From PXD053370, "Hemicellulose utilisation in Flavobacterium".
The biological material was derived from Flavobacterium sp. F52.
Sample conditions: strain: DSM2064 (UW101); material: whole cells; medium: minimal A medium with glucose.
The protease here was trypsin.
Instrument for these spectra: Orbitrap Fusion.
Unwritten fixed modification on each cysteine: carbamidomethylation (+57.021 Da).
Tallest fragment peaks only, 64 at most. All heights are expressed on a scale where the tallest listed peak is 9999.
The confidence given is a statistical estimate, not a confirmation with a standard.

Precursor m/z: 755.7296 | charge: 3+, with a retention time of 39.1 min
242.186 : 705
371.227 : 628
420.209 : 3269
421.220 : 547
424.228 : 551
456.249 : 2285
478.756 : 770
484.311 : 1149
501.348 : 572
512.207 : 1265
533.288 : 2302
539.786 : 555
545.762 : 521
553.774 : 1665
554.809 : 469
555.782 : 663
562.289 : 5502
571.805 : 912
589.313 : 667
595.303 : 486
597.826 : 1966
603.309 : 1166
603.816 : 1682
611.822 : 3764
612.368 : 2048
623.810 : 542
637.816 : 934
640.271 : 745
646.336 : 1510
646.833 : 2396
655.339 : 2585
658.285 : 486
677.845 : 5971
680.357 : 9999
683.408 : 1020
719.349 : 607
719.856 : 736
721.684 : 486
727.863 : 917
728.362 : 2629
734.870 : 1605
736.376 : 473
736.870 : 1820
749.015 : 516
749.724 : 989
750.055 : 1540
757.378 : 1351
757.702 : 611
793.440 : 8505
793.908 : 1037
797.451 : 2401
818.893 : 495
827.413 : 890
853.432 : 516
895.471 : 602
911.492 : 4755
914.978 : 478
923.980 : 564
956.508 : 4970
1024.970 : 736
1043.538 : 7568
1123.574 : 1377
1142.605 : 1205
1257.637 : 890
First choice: LKELQANNPDVSYLFLSADK
P(correct): 0.70
Not ruled out: LKELQANNPDVSYLFISADK, probability 0.30
Measured neutral mass: 2264.167 Da
Peak labels, taking the likeliest candidate:
242.186: b2
371.227: b3
420.209: y4
456.249: b8^2
478.756: y8^2
484.311: b4
533.288: y5
553.774: b10-NH3^2
562.289: b10^2
571.805: y10^2
603.309: b11-NH3^2
603.816: b11-NH3^2+i
611.822: b11^2
612.368: b5
646.336: b12-H2O^2
646.833: b12-NH3^2
655.339: b12^2
677.845: y12^2
680.357: y6
683.408: b6
727.863: b13-H2O^2
728.362: b13-NH3^2
734.870: y13^2
736.870: b13^2
749.724: parent-H2O^3
750.055: parent-NH3^3
793.440: y7
797.451: b7
818.893: y15-NH3^2
827.413: y15^2
911.492: b8
914.978: b16-NH3^2
956.508: y8
1043.538: y9
1123.574: b10
1142.605: y10
1257.637: y11